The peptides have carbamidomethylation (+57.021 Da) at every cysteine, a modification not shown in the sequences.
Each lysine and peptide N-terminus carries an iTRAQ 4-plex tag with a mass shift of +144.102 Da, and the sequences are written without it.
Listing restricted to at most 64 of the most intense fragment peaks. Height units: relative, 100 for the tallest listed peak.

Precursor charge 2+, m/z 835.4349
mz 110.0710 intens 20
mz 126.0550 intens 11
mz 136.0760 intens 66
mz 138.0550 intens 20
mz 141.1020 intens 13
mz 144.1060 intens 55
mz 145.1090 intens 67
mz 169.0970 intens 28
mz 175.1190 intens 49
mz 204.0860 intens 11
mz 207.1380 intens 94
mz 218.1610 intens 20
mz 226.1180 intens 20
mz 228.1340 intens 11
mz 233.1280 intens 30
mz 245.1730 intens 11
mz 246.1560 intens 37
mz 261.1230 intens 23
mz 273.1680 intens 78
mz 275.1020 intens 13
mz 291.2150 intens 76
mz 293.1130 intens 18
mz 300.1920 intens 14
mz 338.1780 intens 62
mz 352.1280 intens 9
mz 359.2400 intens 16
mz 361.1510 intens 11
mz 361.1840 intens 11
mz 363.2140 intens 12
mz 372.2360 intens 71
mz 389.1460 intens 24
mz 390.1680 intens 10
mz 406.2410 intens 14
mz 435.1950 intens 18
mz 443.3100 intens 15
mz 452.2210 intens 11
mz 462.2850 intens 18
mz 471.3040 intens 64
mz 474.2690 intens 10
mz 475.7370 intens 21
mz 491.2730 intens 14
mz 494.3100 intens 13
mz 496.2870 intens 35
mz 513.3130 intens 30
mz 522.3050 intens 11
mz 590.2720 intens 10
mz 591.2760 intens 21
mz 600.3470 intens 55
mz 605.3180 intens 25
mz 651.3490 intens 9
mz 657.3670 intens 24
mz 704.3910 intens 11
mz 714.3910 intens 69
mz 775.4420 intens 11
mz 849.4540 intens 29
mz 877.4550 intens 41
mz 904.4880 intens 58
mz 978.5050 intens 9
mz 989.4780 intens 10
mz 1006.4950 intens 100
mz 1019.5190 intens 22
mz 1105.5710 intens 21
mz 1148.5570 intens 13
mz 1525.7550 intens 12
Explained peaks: imm Y (136.0760), whole tag (145.1090), y1 (175.1190), a1 (218.1610), b1 (246.1560), b2 (359.2400), a3 (494.3100), y4-NH3 (496.2870), y4 (513.3130), b3 (522.3050), b4 (651.3490), y6 (775.4420), y7 (904.4880), y8 (1019.5190), y9 (1148.5570)
Possible peptides:
1. TLYEN(+0.98)EYVPQIR (secure)
Modifications: deamidation on N5
Formula: C73[13C]3H116N17[15N]O24
Calculated mass: 1668.8481 Da
Precursor mass error: +4.3 ppm
Bond coverage: 8 of 11
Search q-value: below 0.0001
Protein match: Ppnx protein (4930519F16Rik, Q8K3S1)
Residues: 270-281
Taxon: Mus musculus
Neutral mass: 1668.855 Da

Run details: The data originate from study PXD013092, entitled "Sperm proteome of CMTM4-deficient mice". Sample species: Mus musculus. Proteins were subjected to digestion with trypsin. Instrument for these spectra: Q Exactive.